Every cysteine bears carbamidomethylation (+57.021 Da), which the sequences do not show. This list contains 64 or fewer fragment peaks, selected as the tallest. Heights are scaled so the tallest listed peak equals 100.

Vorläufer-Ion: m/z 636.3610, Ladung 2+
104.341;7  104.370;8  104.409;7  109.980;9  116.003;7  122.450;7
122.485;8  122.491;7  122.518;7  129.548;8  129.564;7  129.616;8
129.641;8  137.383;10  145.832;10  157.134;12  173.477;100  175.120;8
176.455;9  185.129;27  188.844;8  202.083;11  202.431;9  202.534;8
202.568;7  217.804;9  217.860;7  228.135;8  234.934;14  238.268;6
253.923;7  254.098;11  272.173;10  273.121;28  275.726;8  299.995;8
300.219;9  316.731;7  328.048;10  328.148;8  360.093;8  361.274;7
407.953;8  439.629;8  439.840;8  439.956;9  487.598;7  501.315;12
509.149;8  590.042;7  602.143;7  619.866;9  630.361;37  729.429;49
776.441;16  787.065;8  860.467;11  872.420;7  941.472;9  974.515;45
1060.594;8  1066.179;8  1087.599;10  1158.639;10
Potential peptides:
  IALNMVEAAIAR | 0.99
Modifications: none | Theoretical neutral mass: 1270.7067 Da | Precursor error: +0.6 ppm | Cleavages seen: 8 of 11 | Taxon: Nitratidesulfovibrio vulgaris | Residues whose order the peaks leave open: A8-A11
Ion assignments: 729.429 y7, 974.515 y9, 630.361 y6, 185.129 b2, 501.315 y5, 157.134 a2, 860.467 y8, 1158.639 y11, 1087.599 y10, 175.120 y1

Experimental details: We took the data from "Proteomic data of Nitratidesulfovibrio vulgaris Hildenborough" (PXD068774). The sample is from Nitratidesulfovibrio vulgaris str. Hildenborough. The sample: strain: Hildenborough DSM 644; material: whole cell pellet; treatment: no sulfamethoxazole; dose: 0 µM; medium: hydrogen, acetate, sulfate; time: day 31, late stationary phase; extract: tryptic digest of crude extract. Proteins were digested with trypsin. The peptide ions were fragmented by HCD; the mass spectrometer was Orbitrap Fusion.